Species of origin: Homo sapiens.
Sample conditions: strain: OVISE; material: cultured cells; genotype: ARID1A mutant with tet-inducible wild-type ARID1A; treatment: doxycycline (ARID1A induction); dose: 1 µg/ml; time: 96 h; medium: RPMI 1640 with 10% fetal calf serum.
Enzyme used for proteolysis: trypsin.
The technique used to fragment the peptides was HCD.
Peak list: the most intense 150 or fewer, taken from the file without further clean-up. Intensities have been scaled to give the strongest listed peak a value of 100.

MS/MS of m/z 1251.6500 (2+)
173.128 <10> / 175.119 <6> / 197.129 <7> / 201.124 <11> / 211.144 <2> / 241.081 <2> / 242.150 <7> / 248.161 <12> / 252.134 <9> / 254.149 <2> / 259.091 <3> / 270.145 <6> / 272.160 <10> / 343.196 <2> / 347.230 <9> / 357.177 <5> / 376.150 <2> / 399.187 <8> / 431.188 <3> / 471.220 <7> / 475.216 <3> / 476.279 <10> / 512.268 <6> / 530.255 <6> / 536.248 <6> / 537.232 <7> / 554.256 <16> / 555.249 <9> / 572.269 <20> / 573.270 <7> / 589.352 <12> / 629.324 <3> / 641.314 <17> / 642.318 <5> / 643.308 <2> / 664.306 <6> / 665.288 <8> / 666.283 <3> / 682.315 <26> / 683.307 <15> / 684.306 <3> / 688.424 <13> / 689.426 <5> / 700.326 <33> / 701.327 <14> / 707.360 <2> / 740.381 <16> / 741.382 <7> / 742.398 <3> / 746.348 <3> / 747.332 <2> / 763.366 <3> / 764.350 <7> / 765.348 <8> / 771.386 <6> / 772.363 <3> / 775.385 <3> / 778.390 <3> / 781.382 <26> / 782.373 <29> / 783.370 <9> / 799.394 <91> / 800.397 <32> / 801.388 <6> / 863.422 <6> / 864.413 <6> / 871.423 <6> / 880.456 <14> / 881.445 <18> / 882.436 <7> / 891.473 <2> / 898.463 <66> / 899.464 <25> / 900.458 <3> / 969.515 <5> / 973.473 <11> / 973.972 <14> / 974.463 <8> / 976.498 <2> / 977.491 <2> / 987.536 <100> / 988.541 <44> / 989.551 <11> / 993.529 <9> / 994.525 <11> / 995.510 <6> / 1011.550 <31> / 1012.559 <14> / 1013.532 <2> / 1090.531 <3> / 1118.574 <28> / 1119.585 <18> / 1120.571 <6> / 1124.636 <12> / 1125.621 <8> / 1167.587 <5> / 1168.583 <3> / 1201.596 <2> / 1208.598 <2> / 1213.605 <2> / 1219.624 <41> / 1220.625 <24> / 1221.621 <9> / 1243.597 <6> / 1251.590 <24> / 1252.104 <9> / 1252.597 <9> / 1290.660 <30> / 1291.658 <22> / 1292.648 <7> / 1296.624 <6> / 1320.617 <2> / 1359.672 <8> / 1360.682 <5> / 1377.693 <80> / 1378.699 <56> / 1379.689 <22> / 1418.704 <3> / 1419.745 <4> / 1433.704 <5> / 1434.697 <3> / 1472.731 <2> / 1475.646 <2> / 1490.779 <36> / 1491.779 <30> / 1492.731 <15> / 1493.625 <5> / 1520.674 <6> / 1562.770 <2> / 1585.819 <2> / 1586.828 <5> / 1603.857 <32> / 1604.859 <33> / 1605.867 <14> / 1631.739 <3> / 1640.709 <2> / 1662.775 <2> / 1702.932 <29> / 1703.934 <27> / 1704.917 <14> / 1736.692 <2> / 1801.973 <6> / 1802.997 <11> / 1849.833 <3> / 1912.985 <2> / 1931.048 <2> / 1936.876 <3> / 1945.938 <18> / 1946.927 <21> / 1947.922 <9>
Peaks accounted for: y2 at 248.161; y3 at 347.230; y5 at 589.352; y6 at 688.424; y9 at 987.536; y10 at 1118.574; y11 at 1219.624; y12 at 1290.660; y13 at 1377.693; y14 at 1490.779; y15 at 1603.857; y16 at 1702.932; b10 at 1125.621; y13-18 at 1359.672; y15-17 at 1586.828; b5-18 at 555.249; b6-18 at 683.307; b7-18 at 782.373; b8-18 at 881.445; b8-17 at 882.436; b9-18 at 994.525; b9-17 at 995.510; internal LS-28 at 173.128; internal LS at 201.124; internal LSA-18 at 254.149; internal LSA at 272.160; internal PSDV at 399.187; internal SNTQ at 431.188; internal PSDVL at 512.268; internal PSDVLE at 641.314; internal PSDVLE M+1 at 642.318; b6-18 M+1 at 684.306; y6 M+1 at 689.426; b7-18 M+1 at 783.370; y9 M+1 at 988.541; y9 M+2 at 989.551; y10 M+1 at 1119.585; y11 M+1 at 1220.625; y11 M+2 at 1221.621; y12 M+1 at 1291.658; y13-18 M+1 at 1360.682; y13 M+1 at 1378.699; y14 M+1 at 1491.779; y15 M+1 at 1604.859; y15 M+2 at 1605.867; y16 M+1 at 1703.934
Likeliest peptide: [Carbamyl]-LNSNTQVVLLSATMPSDVLEVTK
Certainty: secure, 99%
Theoretical neutral mass: 2501.3047 Da
Share of listed intensity explained: 49%
Taxon: Homo sapiens
Measured neutral mass: 2501.285 Da
Residues the ladder does not order: L1-V7, P15-D17, L19-E20, T22-K23